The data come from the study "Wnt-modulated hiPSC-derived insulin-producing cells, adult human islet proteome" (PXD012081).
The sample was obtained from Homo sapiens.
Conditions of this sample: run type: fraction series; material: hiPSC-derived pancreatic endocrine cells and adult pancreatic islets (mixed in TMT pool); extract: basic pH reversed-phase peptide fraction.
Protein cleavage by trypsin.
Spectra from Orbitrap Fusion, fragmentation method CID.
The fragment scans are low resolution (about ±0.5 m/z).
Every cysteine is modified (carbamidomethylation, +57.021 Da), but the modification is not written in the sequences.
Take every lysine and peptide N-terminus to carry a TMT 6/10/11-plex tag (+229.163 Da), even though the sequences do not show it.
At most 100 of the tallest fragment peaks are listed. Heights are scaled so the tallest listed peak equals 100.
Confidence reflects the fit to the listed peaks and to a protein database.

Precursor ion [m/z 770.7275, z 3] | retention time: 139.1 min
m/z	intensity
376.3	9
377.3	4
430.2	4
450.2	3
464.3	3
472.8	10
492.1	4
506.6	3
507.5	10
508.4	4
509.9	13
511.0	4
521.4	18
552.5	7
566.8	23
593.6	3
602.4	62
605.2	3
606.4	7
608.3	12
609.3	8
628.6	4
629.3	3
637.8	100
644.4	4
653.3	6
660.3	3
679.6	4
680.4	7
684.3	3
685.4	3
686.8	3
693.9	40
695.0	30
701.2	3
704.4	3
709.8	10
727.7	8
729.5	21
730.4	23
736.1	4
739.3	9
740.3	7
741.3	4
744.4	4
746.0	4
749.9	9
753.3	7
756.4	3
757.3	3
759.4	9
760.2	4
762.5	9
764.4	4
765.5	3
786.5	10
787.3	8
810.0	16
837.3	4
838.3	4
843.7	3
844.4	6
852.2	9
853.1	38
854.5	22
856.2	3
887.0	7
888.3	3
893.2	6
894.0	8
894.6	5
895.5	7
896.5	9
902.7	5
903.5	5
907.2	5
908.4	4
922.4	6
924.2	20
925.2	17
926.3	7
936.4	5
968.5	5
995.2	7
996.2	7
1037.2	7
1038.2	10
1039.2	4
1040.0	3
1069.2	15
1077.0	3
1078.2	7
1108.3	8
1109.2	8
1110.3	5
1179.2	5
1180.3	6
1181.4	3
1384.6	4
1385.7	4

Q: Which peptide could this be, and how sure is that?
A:
1. YLHTNCLAALANMSAQFR - 0.99

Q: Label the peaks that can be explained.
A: 637.8 b_9++; 693.9 b_10++; 853.1 y_7+; 729.5 b_11++; 521.4 y_4+; 509.9 b_6++; 608.3 y_5+; 786.5 b_12++; 739.3 y_6+; 852.2 b_13++; 1108.3 y_10+; 744.4 b_4+; 450.2 y_3+

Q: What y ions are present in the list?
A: y3, y4, y5, y6, y7 and y10.

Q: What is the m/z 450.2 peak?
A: That's y_3+ at m/z 450.2, in other words the last 3 residues (QFR), charge 1+.